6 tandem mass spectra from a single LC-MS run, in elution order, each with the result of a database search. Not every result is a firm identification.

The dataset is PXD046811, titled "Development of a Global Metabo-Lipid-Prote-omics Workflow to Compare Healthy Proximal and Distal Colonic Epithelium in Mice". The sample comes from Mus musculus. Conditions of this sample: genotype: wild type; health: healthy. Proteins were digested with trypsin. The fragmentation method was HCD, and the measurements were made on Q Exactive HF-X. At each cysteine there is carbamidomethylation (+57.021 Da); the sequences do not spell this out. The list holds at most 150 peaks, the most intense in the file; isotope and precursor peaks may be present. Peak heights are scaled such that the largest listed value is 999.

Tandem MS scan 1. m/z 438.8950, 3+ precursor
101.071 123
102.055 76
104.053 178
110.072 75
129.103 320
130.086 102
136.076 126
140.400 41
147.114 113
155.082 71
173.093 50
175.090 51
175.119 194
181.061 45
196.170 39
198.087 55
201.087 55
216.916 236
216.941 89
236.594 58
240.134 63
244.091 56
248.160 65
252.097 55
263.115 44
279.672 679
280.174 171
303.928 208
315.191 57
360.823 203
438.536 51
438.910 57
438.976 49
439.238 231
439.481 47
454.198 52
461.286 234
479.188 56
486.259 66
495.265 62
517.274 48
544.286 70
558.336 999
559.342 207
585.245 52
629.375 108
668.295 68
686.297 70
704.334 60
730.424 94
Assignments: 101.07 (a_2), 104.05 (Imm-M), 155.08 (internal-PG), 173.09 (internal-TA), 175.12 (y_1), 198.09 (b_3), 279.67 (y_5^2+), 280.17 (y_5^2+ M+1), 315.19 (y_6^2+), 454.20 (b_6), 461.29 (y_4), 486.26 (y_10-H2O^2+), 495.27 (y_10^2+), 558.34 (y_5), 559.34 (y_5 M+1), 585.25 (b_7), 629.38 (y_6), 668.30 (b_8-H2O), 686.30 (b_8), 730.42 (y_7)
Putative peptide: GAS(-h2o)QAGMTAPGTKR
Est. probability: 75%
Close rivals: none in contention

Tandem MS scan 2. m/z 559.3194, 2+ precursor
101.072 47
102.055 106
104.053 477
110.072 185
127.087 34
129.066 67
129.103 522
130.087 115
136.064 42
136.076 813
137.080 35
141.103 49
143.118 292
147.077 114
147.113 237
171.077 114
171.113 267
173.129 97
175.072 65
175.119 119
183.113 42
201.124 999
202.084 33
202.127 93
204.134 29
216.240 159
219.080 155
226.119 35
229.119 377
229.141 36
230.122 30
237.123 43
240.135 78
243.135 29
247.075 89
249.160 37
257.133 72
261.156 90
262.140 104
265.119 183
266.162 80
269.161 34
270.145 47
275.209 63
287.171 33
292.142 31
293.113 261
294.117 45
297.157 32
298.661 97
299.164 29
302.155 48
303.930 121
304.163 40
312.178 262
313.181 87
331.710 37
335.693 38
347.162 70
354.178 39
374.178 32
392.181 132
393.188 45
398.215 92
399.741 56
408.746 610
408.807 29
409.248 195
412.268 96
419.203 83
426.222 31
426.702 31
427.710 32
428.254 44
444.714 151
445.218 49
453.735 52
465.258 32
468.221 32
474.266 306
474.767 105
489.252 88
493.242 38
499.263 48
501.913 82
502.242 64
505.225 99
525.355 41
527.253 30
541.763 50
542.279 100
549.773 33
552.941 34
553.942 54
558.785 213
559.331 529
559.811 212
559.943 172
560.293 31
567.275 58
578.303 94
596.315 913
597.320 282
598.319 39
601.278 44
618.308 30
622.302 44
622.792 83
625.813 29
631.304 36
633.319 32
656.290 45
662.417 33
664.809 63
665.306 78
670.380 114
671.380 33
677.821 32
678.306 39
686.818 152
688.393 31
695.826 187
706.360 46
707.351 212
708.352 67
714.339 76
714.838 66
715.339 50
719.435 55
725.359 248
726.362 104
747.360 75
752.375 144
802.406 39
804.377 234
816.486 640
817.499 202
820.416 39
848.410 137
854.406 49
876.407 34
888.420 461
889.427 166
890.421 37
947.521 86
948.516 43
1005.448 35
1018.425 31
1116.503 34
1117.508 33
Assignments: 104.05 (Imm-M), 110.07 (Imm-H), 129.10 (y_1-H2O), 130.09 (y_1-NH3), 143.12 (a_2), 147.11 (y_1), 171.11 (b_2), 275.21 (y_2), 292.14 (internal-PGH), 302.16 (b_3), 331.71 (y_5^2+), 408.75 (y_7^2+), 409.25 (y_7^2+ M+1), 412.27 (y_3), 474.27 (y_8^2+), 474.77 (y_8^2+ M+1), 525.36 (y_4), 662.42 (y_5), 670.38 (internal-PGHIHK), 671.38 (internal-PGHIHK M+1), 719.44 (y_6), 816.49 (y_7), 947.52 (y_8), 948.52 (y_8 M+1)
Putative peptide: GIMPGHIHKK
Est. probability: 99%
Close rivals: none in contention

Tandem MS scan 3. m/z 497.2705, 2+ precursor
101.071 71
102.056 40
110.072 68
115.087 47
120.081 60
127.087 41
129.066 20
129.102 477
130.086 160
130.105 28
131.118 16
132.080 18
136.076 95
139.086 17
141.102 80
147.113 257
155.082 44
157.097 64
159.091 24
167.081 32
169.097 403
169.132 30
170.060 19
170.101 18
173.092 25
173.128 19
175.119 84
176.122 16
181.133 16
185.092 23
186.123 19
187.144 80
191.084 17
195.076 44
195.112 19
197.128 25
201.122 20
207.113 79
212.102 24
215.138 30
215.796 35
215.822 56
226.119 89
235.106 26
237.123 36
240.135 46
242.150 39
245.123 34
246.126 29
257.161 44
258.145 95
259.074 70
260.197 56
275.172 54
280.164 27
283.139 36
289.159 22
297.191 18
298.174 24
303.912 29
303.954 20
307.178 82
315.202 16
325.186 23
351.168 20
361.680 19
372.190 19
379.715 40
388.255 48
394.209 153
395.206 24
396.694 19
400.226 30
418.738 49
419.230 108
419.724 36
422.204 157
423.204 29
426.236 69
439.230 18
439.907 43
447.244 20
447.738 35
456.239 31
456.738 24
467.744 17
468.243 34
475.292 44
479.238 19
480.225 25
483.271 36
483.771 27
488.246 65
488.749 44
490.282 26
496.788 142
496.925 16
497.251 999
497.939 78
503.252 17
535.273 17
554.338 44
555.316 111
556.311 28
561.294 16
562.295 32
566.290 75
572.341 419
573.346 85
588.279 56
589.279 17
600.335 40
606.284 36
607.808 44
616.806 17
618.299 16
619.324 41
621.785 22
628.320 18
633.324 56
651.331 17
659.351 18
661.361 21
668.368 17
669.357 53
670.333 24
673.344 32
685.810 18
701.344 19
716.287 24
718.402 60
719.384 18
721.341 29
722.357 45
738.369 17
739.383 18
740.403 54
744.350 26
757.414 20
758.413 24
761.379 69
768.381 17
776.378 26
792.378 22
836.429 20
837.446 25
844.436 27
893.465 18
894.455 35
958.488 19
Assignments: 101.07 (Imm-Q), 127.09 (internal-GP-CO), 129.10 (a_2), 130.09 (y_1-NH3), 130.11 (a_2 M+1), 139.09 (b_2-H2O), 141.10 (internal-PA-CO), 147.11 (y_1), 155.08 (internal-GP), 157.10 (b_2), 167.08 (internal-N(-nh3)P-CO), 169.10 (internal-PA), 170.10 (internal-PA M+1), 173.13 (internal-SL-CO), 185.09 (internal-PS), 195.08 (internal-N(-nh3)P), 201.12 (internal-SL), 226.12 (internal-GPA), 242.15 (internal-LQ), 257.16 (y_2-H2O), 258.15 (y_2-NH3), 275.17 (y_2), 280.16 (internal-PSL-H2O), 297.19 (a_4), 298.17 (internal-PSL), 307.18 (b_4-H2O), 325.19 (b_4), 388.26 (y_3), 394.21 (a_5), 419.23 (y_8^2+), 422.20 (b_5), 423.20 (b_5 M+1), 426.24 (internal-PSLQ), 439.23 (y_9-NH3^2+), 447.74 (y_9^2+), 475.29 (y_4), 554.34 (y_5-H2O), 555.32 (y_5-NH3), 572.34 (y_5), 573.35 (y_5 M+1), 588.28 (b_7-H2O), 589.28 (b_7-H2O M+1), 606.28 (b_7), 669.36 (y_6), 740.40 (y_7), 837.45 (y_8)
Putative peptide: VGPAN(-nh3)PSLQK
Est. probability: 75%
Close rivals: none in contention

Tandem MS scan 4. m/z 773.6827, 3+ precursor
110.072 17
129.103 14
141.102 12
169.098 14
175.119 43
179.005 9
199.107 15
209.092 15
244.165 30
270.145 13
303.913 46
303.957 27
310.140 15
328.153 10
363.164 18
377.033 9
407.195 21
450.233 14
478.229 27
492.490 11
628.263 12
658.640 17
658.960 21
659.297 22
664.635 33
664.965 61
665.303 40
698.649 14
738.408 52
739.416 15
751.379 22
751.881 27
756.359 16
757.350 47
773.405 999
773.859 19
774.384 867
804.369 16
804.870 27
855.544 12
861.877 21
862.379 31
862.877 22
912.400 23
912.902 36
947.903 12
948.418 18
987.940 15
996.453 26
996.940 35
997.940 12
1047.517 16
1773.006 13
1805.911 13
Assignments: 110.07 (Imm-H), 129.10 (y_1-H2O), 199.11 (a_2), 209.09 (b_2-H2O), 244.17 (y_2), 270.15 (internal-TPA), 310.14 (b_3-H2O), 328.15 (b_3), 407.20 (b_4-H2O), 478.23 (b_5-H2O), 664.64 (y_20^3+), 664.97 (y_20^3+ M+1), 665.30 (y_20^3+ M+2), 738.41 (y_7), 739.42 (y_7 M+1), 804.87 (y_16^2+), 861.88 (y_17^2+), 862.38 (y_17^2+ M+1), 862.88 (y_17^2+ M+2), 912.40 (y_18^2+), 912.90 (y_18^2+ M+1), 947.90 (y_19^2+), 987.94 (y_20-NH3^2+), 996.45 (y_20^2+), 1047.52 (y_10)
Putative peptide: EPTPATNGCTGDAN(deam)GHPQAPTPK
Est. probability: 75%
Close rivals: EPTPATN(deam)GCTGDANGHPQAPTPK, probability 10%
The site of the modification is ambiguous.

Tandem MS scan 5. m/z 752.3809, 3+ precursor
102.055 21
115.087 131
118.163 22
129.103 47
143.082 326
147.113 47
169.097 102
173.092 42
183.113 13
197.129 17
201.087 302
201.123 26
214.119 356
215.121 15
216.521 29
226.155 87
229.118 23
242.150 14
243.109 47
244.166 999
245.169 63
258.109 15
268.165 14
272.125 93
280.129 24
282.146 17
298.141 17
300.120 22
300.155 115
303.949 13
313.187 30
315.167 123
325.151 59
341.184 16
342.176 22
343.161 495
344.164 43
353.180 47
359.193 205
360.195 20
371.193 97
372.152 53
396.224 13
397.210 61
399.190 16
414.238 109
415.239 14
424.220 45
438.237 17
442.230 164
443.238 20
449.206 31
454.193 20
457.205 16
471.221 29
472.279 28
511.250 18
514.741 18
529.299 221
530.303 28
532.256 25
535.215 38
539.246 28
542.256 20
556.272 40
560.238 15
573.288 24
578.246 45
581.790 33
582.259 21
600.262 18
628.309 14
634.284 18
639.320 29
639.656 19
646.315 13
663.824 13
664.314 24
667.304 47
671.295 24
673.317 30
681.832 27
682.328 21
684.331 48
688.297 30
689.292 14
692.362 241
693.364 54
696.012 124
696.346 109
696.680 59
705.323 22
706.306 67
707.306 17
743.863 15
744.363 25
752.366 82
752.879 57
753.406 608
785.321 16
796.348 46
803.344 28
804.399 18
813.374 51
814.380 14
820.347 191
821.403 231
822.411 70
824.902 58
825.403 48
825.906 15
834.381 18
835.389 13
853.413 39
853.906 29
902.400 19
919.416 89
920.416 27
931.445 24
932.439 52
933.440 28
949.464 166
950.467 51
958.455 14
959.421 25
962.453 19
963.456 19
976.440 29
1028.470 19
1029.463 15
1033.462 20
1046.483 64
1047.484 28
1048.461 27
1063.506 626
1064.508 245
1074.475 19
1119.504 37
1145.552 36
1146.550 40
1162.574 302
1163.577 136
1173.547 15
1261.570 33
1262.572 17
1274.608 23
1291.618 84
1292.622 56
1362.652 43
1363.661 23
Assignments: 102.06 (Imm-E), 169.10 (b_2-H2O), 300.16 (internal-AEV), 315.17 (y_5-H2O^2+), 325.15 (internal-EVN-H2O), 342.18 (internal-VNQ), 343.16 (internal-EVN), 344.16 (internal-EVN M+1), 511.25 (internal-PAEVN), 532.26 (y_9^2+), 581.79 (y_10^2+), 646.32 (y_11^2+), 673.32 (y_12-NH3^2+), 681.83 (y_12^2+), 682.33 (y_12^2+ M+1), 821.40 (y_7), 822.41 (y_7 M+1), 853.41 (y_15-H2O^2+), 931.45 (y_8-H2O), 932.44 (y_8-NH3), 933.44 (y_8-NH3 M+1), 949.46 (y_8), 950.47 (y_8 M+1), 1046.48 (y_9-NH3), 1047.48 (y_9-NH3 M+1), 1063.51 (y_9), 1064.51 (y_9 M+1), 1145.55 (y_10-NH3), 1146.55 (y_10-NH3 M+1), 1162.57 (y_10), 1163.58 (y_10 M+1), 1291.62 (y_11), 1292.62 (y_11 M+1), 1362.65 (y_12), 1363.66 (y_12 M+1)
Putative peptide: VSASSVTYPAEVNQSSSEQKR via the M+1 peak
Est. probability: 35%
Close rivals: VSASSVTYPAEVQNSSSEQKR via the M+1 peak, probability 25%
Two adjacent residues could be the other way round.

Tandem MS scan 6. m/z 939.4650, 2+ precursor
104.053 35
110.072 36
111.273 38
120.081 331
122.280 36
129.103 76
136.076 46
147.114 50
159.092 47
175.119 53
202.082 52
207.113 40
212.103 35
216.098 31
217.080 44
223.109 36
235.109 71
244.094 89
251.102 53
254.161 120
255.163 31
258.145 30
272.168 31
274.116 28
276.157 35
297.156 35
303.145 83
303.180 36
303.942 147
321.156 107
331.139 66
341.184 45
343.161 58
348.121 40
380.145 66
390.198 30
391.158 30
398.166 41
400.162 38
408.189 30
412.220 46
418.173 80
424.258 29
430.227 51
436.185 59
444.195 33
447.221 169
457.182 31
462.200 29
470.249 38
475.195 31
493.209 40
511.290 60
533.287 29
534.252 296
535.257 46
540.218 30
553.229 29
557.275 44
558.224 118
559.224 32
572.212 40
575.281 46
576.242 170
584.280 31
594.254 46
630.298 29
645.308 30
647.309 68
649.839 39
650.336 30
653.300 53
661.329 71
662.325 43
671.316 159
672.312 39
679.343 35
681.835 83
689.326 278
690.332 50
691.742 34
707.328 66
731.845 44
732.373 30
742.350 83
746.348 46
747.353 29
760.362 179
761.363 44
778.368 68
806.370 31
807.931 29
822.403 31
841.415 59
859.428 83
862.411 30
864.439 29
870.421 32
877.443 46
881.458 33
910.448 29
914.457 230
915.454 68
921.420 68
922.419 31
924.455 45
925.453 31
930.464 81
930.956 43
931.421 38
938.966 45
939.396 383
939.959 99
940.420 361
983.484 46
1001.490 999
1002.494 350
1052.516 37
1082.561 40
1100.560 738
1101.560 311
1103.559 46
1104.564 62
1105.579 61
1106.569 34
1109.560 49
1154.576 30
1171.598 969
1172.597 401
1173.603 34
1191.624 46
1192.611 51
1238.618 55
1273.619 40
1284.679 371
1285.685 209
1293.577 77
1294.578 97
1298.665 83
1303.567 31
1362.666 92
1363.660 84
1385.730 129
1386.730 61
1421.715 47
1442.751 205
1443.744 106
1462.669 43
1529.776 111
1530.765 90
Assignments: 120.08 (Imm-F), 129.10 (y_1-H2O), 147.11 (y_1), 202.08 (b_3), 207.11 (internal-SF-CO), 216.10 (internal-NE-CO), 235.11 (internal-SF), 244.09 (internal-NE), 258.15 (y_2-H2O), 276.16 (y_2), 331.14 (b_4-H2O), 390.20 (y_3), 408.19 (a_5), 418.17 (b_5-H2O), 436.19 (b_5), 447.22 (y_4), 475.20 (b_6-H2O), 493.21 (b_6), 534.25 (y_5), 535.26 (y_5 M+1), 576.24 (b_7-H2O), 594.25 (b_7), 679.34 (a_8), 689.33 (b_8-H2O), 690.33 (b_8-H2O M+1), 707.33 (b_8), 760.36 (b_9-H2O), 761.36 (b_9-H2O M+1), 778.37 (b_9), 859.43 (b_10-H2O), 877.44 (b_10), 914.46 (y_9), 915.45 (y_9 M+1), 930.46 (parent-H2O^2+), 983.48 (y_10-H2O), 1001.49 (y_10), 1002.49 (y_10 M+1), 1082.56 (y_11-H2O), 1100.56 (y_11), 1101.56 (y_11 M+1), 1154.58 (y_12-NH3), 1171.60 (y_12), 1172.60 (y_12 M+1), 1173.60 (y_12 M+2), 1284.68 (y_13), 1285.69 (y_13 M+1), 1385.73 (y_14), 1386.73 (y_14 M+1), 1442.75 (y_15), 1443.74 (y_15 M+1), 1529.78 (y_16)
Putative peptide: GGSFSGTLAVSD(-h2o)GLLSGNEK
Est. probability: 85%
Close rivals: none in contention